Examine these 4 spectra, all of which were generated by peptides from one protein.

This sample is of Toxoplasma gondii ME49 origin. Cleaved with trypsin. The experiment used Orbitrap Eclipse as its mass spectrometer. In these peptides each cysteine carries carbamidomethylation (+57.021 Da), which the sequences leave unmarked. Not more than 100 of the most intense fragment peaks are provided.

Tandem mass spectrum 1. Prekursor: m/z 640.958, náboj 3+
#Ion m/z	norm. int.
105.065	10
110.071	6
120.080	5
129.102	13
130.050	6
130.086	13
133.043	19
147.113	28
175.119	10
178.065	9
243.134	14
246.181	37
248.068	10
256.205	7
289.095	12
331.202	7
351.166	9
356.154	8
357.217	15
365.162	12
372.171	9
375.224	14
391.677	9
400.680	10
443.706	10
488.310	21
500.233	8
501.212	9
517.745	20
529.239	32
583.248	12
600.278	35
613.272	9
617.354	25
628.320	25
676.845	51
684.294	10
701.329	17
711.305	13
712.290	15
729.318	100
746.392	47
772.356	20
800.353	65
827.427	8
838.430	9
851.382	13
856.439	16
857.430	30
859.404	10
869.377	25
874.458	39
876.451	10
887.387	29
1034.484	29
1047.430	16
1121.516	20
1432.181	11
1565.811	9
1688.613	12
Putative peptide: QREDAEASCQEELEVK
Conf.: confident
Marked peaks: 729.318 b6, 800.353 b7, 746.392 y6, 874.458 y7, 246.181 y2, 600.278 b5, 529.239 b4, 857.430 y7-17, 887.387 b8, 1034.484 y8, 147.113 y1, 869.377 b8-18, 617.354 y5, 488.310 y4, 1121.516 y9, 772.356 a7, 517.745 y8(2+), 133.043 imm C(cam), 856.439 y7-18, 1047.430 b9, 357.217 y3-18, 712.290 b6-17, 243.134 internal EL, 375.224 y3, 711.305 b6-18, 129.102 y1-18, 130.086 y1-17, 365.162 b6(2+), 583.248 b5-17, 289.095 internal CQ, 248.068 internal SC, 400.680 b7(2+), 391.677 b7-18(2+), 500.233 internal QEEL, 356.154 b6-18(2+)

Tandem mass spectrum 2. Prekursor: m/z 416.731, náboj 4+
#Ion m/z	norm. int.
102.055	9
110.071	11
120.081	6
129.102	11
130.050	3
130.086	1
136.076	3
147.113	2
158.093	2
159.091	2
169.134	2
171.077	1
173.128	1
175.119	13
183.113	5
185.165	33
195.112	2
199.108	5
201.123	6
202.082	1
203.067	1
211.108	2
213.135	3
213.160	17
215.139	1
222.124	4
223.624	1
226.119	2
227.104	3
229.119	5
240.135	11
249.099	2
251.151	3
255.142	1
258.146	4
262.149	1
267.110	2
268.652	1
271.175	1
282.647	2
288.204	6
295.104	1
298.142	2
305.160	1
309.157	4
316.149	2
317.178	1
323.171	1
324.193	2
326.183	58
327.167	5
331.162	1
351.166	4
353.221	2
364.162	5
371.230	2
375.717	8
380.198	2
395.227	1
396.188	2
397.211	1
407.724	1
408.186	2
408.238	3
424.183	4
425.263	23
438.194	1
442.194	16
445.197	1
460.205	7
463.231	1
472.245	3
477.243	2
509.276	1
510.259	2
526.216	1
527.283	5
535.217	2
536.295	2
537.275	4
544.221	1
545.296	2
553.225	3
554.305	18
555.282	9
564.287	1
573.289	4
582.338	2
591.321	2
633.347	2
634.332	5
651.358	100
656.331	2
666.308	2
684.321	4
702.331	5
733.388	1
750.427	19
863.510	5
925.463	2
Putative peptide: EKSDLEVIVPEHLR
Conf.: confident
Marked peaks: 651.358 y5, 326.183 y5(2+), 185.165 internal VI-28, 425.263 y3, 750.427 y6, 554.305 y4, 213.160 internal VI, 442.194 b4-18, 175.119 y1, 110.071 imm H, 240.135 b2-18, 102.055 a1, 555.282 b5-18, 375.717 y6(2+), 460.205 b4, 201.123 internal DL-28, 288.204 y2, 634.332 y5-17, 199.108 internal PE-28, 863.510 y7, 702.331 b6, 364.162 internal PEH, 229.119 internal DL, 327.167 b3-18, 684.321 b6-18, 537.275 y4-17, 258.146 b2, 573.289 b5, 227.104 internal PE, 408.238 y3-17, 251.151 internal HL, 213.135 y3(2+), 633.347 y5-18, 545.296 a5, 316.149 internal SDL, 477.243 internal PEHL, 249.099 internal EH-18, 298.142 internal SDL-18, 536.295 y4-18, 158.093 y1-17, 267.110 internal EH, 203.067 internal SD, 271.175 y2-17, 463.231 internal VPEH, 268.652 y4-18(2+), 331.162 internal KSD, 445.197 internal SDLE

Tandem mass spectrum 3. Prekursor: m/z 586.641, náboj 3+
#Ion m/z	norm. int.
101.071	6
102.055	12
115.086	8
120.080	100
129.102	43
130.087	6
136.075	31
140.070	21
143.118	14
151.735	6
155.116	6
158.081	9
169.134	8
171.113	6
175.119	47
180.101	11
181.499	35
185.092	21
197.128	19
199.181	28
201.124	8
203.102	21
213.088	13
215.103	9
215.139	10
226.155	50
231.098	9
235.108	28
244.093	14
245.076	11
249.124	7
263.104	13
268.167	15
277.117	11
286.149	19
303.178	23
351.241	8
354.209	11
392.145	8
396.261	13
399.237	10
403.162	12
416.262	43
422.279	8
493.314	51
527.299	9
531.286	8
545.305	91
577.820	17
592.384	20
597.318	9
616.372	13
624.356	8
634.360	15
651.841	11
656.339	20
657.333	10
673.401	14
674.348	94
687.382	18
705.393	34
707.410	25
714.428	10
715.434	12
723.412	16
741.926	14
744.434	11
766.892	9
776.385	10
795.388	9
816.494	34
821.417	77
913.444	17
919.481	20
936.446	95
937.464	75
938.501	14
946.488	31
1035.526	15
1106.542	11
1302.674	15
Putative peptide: ETPKPVAVDFEELQR
Conf.: confident
Marked peaks: 120.080 imm F, 936.446 y7, 674.348 y5, 545.305 y4, 821.417 y6, 493.314 internal PKPVA, 226.155 internal PK, 175.119 y1, 416.262 y3, 705.393 b7-18, 235.108 internal DF-28, 303.178 y2, 203.102 a2, 592.384 internal PKPVAV, 656.339 y5-18, 286.149 y2-17, 197.128 internal PV, 723.412 b7, 634.360 b6-18, 1302.674 y11, 268.167 internal PVA, 143.118 internal VA-28, 263.104 internal DF, 396.261 internal KPVA, 213.088 b2-18, 102.055 a1, 1106.542 y9, 651.841 y11(2+), 277.117 internal FE, 399.237 y3-17, 231.098 b2, 215.103 internal VD, 527.299 y4-18, 169.134 internal PV-28, 422.279 internal PKPV, 392.145 internal DFE, 249.124 internal FE-28, 171.113 internal VA, 101.071 imm Q

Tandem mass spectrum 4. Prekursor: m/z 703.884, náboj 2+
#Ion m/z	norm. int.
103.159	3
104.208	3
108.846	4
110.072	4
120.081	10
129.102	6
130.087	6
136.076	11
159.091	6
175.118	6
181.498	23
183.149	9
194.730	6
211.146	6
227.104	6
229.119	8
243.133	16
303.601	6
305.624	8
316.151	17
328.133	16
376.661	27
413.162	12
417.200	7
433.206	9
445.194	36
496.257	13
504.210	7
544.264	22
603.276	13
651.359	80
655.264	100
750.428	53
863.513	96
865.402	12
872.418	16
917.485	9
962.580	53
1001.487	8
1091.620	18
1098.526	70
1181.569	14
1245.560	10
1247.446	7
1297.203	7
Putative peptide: SDLEVIVPEHLR
Conf.: confident
Marked peaks: 863.513 y7, 651.359 y5, 750.428 y6, 962.580 y8, 445.194 b4, 544.264 b5, 1091.620 y9, 316.151 b3, 243.133 internal LE, 229.119 internal DL, 417.200 a4, 227.104 internal PE, 175.118 y1, 110.072 imm H
Probable second peptide in the scan: M[+15.9949]HQQNPLM[+15.9949]PEYNVWYK (3+, m/z 703.99): 413.162 b3, 496.257 y3, 655.264 b5, 865.402 b7, 1098.526 y8, 1245.560 y9

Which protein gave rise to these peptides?
Cleft lip and palate transmembrane protein 1 (Clptm1) protein (TGME49_299110, A0A125YNT7).

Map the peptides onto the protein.
EKSDLEVIVPEHLR (128-141), SDLEVIVPEHLR (130-141), ETPKPVAVDFEELQR (464-478), QREDAEASCQEELEVK (601-616).

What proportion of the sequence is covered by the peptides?
They cover 45 of 619 residues (7%).